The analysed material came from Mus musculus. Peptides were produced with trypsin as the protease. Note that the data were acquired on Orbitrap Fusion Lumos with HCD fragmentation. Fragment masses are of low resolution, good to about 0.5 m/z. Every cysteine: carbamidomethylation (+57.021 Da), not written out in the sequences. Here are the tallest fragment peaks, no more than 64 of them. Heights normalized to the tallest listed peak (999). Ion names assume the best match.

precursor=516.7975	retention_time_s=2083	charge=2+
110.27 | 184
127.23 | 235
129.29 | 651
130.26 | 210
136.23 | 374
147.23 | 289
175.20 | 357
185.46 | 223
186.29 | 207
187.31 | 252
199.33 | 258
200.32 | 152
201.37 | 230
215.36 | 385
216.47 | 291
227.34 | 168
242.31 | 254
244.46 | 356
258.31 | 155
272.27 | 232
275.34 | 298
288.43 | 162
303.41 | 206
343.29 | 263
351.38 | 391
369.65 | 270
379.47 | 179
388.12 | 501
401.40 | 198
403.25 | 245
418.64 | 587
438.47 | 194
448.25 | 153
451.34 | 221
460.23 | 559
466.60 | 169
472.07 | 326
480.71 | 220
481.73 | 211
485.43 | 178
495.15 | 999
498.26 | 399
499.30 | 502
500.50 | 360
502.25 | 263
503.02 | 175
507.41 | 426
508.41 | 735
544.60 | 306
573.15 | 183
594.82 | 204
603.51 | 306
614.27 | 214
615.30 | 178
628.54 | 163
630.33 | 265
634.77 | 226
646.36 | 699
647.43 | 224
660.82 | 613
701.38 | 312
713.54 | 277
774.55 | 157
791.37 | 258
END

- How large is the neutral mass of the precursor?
  The m/z less the proton mass (1.00728), all multiplied by 2, is 1031.580 Da.

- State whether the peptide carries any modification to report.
  The answer is no.

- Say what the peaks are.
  {"175.20": "y1 +R", "403.25": "y3 +DI", "460.23": "y4 +G", "791.37": "y7 +MSL", "242.31": "b2 +KL", "630.33": "b6"}

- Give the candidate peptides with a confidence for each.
  KLMSLGDIR
Estimated probability: 90%
Competing matches: KLAM(ox)LNAQK (prob. 10%)

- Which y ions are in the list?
  y1, y3, y4 and y7.

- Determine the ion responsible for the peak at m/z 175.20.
  That peak, m/z 175.20, is y1: the last residue (R), charge 1+.